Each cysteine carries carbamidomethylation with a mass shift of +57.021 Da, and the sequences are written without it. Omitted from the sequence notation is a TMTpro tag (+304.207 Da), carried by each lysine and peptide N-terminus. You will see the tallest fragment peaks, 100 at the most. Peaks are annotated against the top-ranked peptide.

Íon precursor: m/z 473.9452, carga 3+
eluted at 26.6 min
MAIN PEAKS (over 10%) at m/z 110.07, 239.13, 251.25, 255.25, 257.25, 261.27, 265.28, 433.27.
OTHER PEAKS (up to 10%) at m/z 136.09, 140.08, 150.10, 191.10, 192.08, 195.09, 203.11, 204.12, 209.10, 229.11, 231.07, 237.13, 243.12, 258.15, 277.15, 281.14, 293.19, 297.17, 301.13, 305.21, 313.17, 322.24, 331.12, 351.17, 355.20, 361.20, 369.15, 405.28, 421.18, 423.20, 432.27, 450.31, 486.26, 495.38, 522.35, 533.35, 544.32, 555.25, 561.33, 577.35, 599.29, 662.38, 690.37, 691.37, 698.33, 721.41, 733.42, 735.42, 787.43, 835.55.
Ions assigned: 110.07 -> immonium H; 405.28 -> a1+; 433.27 -> b1+; 522.35 -> y2+; 544.32 -> b2-NH3+; 561.33 -> b2+; 662.38 -> a3+; 690.37 -> b3+
Possible identities:
* QQEAHAK, strong, 85%
Elemental formula: C49[13C]14H104N14[15N]4O18; Error: +0.7 ppm

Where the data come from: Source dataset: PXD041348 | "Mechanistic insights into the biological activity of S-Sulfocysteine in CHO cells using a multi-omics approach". Source organism: Cricetulus griseus. Sample details: run type: fraction series; strain: CHO-K1 GS; material: cells; extract: tryptic peptides, high pH reversed-phase fraction; fraction: fraction 2. The protease used was trypsin. The measurements were made on timsTOF Pro.